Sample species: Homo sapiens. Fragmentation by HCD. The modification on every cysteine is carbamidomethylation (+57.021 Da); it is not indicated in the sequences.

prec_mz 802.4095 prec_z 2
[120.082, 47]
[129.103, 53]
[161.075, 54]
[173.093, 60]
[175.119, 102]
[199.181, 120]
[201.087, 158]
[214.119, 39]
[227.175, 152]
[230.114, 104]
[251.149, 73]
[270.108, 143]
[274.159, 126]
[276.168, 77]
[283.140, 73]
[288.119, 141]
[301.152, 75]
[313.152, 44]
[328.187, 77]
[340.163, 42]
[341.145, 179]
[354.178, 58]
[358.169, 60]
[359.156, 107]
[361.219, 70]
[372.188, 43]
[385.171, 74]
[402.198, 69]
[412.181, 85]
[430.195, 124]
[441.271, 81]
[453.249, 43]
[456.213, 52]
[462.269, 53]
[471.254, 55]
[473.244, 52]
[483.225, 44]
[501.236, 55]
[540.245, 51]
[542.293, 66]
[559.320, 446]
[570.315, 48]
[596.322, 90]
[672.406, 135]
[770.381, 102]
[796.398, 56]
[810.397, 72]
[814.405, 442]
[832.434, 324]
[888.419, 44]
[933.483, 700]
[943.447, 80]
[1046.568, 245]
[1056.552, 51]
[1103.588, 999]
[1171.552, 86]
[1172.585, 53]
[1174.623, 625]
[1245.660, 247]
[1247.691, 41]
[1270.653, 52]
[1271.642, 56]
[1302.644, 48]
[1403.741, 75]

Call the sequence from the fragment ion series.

The precursor at m/z 802.4095 with charge 2+ has a neutral mass of 1602.804 Da.

We read the y series from the C-terminus, starting from water plus a proton (19.018):
y1 175.119: +156.101 = R
y2 276.168: +101.049 = T
y4 462.269: +186.101 = a gap that may be S + V (this step gives no order)
y5 559.320: +97.051 = P
y6 672.406: +113.086 = L/I
y7 832.434: +160.028 = C(+57.02)
y8 933.483: +101.049 = T
y9 1046.568: +113.085 = L/I
y10 1103.588: +57.020 = G
y11 1174.623: +71.035 = A
y12 1245.660: +71.037 = A
y14 1403.741: +158.081 = a gap that may be A + S, or G + T (this step gives no order)
Gap from the last y ion to MH+: 200.07 = a gap that may be A + E (this step gives no order)

Stepping through the b ions from the N-terminus, beginning from a proton (1.007):
b2 201.087: +200.080 = a gap that may be A + E (this step gives no order)
b3 288.119: +87.032 = S
b4 359.156: +71.037 = A
b5 430.195: +71.039 = A
b6 501.236: +71.041 = A

Sequence with mass gaps: [gap 200.080]SAAAGLTCLP[gap 186.101]TR. I and L are not distinguished.

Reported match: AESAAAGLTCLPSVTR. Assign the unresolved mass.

AE weighs 200.080, for the gap of 200.080.
SV weighs 186.100, for the gap of 186.101.
Peptide mass: 1602.804 Da (calculated).

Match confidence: 0.99
What each peak is:
1103.588 y10
933.483 y8
1174.623 y11
559.320 y5
832.434 y7
1245.660 y12
1046.568 y9
341.145 b4-18
201.087 b2
270.108 b3-18
288.119 b3
672.406 y6
430.195 b5
359.156 b4
230.114 int. SAA
175.119 y1
412.181 b5-18
276.168 y2
1403.741 y14
301.152 int. SAAA
402.198 a5
542.293 y5-17
173.093 a2
501.236 b6
462.269 y4
540.245 b7-18
483.225 b6-18
214.119 int. AAA